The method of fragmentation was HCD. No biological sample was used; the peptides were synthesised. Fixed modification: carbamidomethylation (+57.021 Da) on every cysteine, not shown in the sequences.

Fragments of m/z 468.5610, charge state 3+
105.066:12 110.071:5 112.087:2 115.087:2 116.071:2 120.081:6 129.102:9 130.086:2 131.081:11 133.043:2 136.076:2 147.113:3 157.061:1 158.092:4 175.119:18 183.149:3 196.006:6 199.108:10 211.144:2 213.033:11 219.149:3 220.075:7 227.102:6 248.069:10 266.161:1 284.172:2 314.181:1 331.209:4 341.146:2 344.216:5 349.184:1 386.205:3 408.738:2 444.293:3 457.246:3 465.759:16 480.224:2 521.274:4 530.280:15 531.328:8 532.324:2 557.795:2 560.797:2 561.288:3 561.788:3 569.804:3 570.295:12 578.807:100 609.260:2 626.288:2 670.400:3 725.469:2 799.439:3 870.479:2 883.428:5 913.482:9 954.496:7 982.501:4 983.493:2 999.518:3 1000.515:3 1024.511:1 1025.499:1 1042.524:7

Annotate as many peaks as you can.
{"175.12": "y1+ +R", "331.21": "y3+ +GV", "444.29": "y4+ +L", "531.33": "y5+ +S", "344.22": "y6++ +R", "408.74": "y7++ +E", "465.76": "y8++ +N", "530.28": "y9++ +E", "578.81": "y10++ +P", "386.21": "y10+++", "248.07": "b2+ +SC", "158.09": "y1-NH3+", "314.18": "y3-NH3+", "670.40": "y6-NH3+", "799.44": "y7-NH3+", "913.48": "y8-NH3+", "457.25": "y8-NH3++", "1042.52": "y9-NH3+", "521.27": "y9-H2O++", "569.80": "y10-H2O++", "570.30": "y10-NH3++", "220.08": "a2+", "199.11": "int PE-CO", "227.10": "int PE", "341.15": "int PEN", "626.29": "int PENER", "112.09": "Imm-R-NH3", "133.04": "Imm-C(cam)"}

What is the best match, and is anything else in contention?
1. SCPENERSLGVR (99%)